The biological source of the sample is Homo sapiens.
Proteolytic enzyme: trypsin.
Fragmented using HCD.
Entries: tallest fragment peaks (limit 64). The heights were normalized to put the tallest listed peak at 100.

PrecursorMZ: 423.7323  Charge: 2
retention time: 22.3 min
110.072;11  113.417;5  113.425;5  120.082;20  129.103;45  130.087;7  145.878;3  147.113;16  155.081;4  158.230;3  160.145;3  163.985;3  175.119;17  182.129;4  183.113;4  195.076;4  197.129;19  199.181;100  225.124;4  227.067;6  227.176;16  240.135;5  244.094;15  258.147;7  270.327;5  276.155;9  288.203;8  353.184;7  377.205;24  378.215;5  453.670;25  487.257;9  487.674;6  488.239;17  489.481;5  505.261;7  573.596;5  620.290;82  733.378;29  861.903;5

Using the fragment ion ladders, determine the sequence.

Neutral precursor mass: 845.450 Da, from m/z 423.7323 at charge 2+.

The y ions, taken from the C-terminus, build up from water plus a proton (19.018):
y1 147.113: +128.095 = K
y2 276.155: +129.042 = E
y3 377.205: +101.050 = T
y4 505.261: +128.056 = Q
y5 620.290: +115.029 = a gap consistent with D
y6 733.378: +113.088 = L/I
Difference between MH+ and the last y ion: 113.08 = L/I

These steps get as far as LL(115.029 Da)QTEK, leaving the gaps open. Read L as L or I.

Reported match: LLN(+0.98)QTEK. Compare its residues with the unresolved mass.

115.029: N(+0.98), 115.027 by calculation
Calculated mass 845.449 Da; observed 845.450 Da.

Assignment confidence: 99%
Identified fragments: {"129.103": "y1-H2O+", "130.087": "y1-NH3+", "147.113": "y1+", "199.181": "a2+", "227.176": "b2+", "244.094": "int N(+0.98)Q", "258.147": "y2-H2O+", "276.155": "y2+", "377.205": "y3+", "487.257": "y4-H2O+", "488.239": "y4-NH3+", "505.261": "y4+", "620.290": "y5+", "733.378": "y6+"}